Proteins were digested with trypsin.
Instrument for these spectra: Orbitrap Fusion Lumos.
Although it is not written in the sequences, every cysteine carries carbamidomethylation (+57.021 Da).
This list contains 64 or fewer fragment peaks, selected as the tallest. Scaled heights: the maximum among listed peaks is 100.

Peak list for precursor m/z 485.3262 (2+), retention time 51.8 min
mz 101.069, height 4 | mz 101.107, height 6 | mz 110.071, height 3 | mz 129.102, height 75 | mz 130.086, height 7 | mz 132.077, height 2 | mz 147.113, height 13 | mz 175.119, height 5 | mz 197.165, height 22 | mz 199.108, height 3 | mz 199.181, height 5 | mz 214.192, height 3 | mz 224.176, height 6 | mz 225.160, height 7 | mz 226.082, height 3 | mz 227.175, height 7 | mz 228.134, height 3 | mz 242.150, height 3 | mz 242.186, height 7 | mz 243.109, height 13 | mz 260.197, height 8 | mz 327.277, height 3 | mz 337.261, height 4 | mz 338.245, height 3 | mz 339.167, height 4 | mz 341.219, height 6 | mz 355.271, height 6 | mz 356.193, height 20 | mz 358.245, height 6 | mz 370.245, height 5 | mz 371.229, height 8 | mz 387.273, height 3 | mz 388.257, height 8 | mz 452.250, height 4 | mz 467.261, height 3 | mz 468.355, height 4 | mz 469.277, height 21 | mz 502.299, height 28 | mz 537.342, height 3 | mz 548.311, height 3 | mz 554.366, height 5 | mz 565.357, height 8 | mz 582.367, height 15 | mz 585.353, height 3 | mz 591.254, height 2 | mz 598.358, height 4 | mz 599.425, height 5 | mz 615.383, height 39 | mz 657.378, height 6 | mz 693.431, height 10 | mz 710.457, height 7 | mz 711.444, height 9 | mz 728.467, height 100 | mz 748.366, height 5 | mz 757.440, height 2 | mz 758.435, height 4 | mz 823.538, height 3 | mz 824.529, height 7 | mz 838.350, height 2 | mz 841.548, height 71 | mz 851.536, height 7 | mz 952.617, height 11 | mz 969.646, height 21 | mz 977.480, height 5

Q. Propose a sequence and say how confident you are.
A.
1. KLLLNQLK	99%

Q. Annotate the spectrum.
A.
- a1, 101.107
- y1-H2O, 129.102
- y1-NH3, 130.086
- y1, 147.113
- int. LL-CO, 199.181
- a2, 214.192
- b2-H2O, 224.176
- b2-NH3, 225.160
- int. LL, 227.175
- int. LN, 228.134
- int. QL, 242.150
- b2, 242.186
- int. NQ, 243.109
- y2, 260.197
- a3, 327.277
- b3-H2O, 337.261
- b3-NH3, 338.245
- int. LLN, 341.219
- b3, 355.271
- int. LNQ, 356.193
- y3-H2O, 370.245
- y3-NH3, 371.229
- y3, 388.257
- b4, 468.355
- int. LLNQ, 469.277
- y4, 502.299
- y5-NH3, 598.358
- y5, 615.383
- b6-NH3, 693.431
- b6, 710.457
- y6-NH3, 711.444
- y6, 728.467
- b7, 823.538
- y7-NH3, 824.529
- y7, 841.548
- precursor, 969.646

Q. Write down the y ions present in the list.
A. y1, y2, y3, y4, y5, y6 and y7.